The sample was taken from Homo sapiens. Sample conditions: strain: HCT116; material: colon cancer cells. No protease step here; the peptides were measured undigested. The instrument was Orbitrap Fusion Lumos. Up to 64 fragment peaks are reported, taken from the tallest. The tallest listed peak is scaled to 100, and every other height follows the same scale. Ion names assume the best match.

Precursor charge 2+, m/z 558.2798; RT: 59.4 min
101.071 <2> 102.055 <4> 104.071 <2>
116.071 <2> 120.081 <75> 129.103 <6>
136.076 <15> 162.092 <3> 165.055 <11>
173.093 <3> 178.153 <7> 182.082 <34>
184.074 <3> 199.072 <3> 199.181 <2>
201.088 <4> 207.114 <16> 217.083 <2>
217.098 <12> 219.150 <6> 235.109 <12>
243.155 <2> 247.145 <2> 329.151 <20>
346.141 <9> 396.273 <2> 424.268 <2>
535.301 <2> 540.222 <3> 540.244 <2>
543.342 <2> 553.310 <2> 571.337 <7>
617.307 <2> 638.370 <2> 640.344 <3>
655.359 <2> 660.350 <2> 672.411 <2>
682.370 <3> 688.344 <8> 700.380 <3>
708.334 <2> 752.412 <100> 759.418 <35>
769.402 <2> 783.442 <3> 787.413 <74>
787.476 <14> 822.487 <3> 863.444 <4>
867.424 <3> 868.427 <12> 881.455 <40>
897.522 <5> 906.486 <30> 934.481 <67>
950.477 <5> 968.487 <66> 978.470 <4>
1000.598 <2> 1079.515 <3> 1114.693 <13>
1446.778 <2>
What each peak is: E immonium at 102.055 | F immonium at 120.081 | Y immonium at 136.076 | y1 at 182.082 | SE-H2O internal at 199.072 | a2 at 207.114 | SE internal at 217.083 | b2-H2O at 217.098 | VF-CO internal at 219.150 | b2 at 235.109 | VF internal at 247.145 | y2 at 329.151 | b3-H2O at 346.141 | PRAV internal at 424.268 | PRAVF internal at 571.337 | b5 at 617.307 | y5 at 655.359 | a6 at 660.350 | b6 at 688.344 | y6 at 752.412 | a7 at 759.418 | b7-H2O at 769.402 | b7 at 787.413 | y7-H2O at 863.444 | y7 at 881.455 | a8 at 906.486 | b8 at 934.481 | y8-H2O at 950.477 | y8 at 968.487
Top hit: FSEPRAVFY
Assignment confidence: secure
Modifications: none | Molecular formula: C54H74N12O14 | Error: +0.3 ppm | Cleavages seen: 8 of 8 | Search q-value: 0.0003 | Order not fixed by the main ion series: none